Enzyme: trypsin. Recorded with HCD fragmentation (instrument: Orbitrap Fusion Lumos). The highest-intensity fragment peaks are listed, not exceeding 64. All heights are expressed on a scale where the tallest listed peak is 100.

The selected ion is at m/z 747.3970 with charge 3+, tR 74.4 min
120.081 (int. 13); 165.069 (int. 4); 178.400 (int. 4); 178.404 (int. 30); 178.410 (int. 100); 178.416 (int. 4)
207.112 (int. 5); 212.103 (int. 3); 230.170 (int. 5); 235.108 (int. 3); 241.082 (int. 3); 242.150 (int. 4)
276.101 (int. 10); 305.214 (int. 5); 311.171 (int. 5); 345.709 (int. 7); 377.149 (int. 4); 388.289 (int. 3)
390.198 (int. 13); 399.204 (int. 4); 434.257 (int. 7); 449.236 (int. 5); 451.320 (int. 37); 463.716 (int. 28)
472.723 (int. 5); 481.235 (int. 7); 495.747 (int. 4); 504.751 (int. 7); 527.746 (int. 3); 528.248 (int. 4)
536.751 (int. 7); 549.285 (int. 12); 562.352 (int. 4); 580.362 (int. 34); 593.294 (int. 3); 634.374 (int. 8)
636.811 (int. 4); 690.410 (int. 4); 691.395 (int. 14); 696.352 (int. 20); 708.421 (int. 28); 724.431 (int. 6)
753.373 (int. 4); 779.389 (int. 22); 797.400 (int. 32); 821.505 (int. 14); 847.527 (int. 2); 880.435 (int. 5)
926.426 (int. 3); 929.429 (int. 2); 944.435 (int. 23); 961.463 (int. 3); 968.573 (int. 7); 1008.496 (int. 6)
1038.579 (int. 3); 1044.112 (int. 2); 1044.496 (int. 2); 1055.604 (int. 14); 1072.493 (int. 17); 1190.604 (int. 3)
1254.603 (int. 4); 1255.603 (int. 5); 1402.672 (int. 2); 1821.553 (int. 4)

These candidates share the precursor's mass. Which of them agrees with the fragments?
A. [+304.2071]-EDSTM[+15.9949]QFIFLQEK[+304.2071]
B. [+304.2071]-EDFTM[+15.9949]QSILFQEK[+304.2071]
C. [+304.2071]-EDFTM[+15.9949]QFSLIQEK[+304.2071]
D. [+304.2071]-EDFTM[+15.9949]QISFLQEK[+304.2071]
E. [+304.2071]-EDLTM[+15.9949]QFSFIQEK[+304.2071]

Answer: D
Matched b and y fragment ions: 7 for A, 10 for B, 10 for C, 12 for D and 8 for E.

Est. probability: 0.99
Peak annotations: y1 451.320; y2 580.362; b4 797.400; y3 708.421; b5 944.435; b4-H2O 779.389; b3 696.352; b6 1072.493; y6 1055.604; y3-NH3 691.395; y4 821.505; immonium F 120.081; b2 549.285; int(M[+15.9949]Q) 276.101; b1 434.257; y5 968.573; y3-H2O++ 345.709; b6-CH4SO 1008.496; whole tag 305.214; b8-H2O isotope 1255.603; b5-CH4SO 880.435; int(SF-CO) 207.112; y2-H2O 562.352; int(TM[+15.9949]Q) 377.149; int(QI) 242.150; y3-H2O 690.410; b8-H2O 1254.603; int(SF) 235.108; b5-H2O 926.426; y6-NH3 1038.579; a6 1044.496